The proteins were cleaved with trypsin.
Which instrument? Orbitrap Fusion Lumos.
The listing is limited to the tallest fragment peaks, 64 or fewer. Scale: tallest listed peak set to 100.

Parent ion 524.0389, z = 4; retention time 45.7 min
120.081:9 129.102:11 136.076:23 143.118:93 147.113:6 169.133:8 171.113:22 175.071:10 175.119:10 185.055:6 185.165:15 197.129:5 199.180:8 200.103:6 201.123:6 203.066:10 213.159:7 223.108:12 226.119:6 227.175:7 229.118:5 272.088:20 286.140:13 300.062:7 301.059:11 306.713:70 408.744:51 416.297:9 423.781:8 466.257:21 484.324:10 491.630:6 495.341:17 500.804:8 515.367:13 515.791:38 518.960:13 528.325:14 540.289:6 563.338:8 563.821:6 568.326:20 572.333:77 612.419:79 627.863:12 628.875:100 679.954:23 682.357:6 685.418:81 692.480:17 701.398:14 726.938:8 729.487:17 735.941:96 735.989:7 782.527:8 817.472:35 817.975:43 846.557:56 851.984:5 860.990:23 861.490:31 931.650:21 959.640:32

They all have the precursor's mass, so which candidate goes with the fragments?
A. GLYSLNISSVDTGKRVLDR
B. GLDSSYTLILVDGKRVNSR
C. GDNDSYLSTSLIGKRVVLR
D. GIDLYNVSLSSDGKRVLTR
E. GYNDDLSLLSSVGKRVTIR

The peptide is GLDSSYTLILVDGKRVNSR (B).

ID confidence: secure
Peak identities: y11++ at 628.875; y13++ at 735.941; a2 at 143.118; y12++ at 685.418; y10++ at 572.333; y7++ at 408.744; y14++ iso1 at 817.975; y9++ at 515.791; y14++ at 817.472; y15++ iso1 at 861.490; y15++ at 860.990; immonium Y at 136.076; b2 at 171.113; y8++ at 466.257; int. LV-CO at 185.165; b3 at 286.140; y1 at 175.119; int. SS at 175.071; int. DS at 203.066; y13-H2O++ at 726.938; int. LI-CO at 199.180; int. LV at 213.159; int. LI at 227.175; int. LD-CO at 201.123; y10-NH3++ at 563.821; int. DS-H2O at 185.055; y15-H2O++ at 851.984; int. LD at 229.118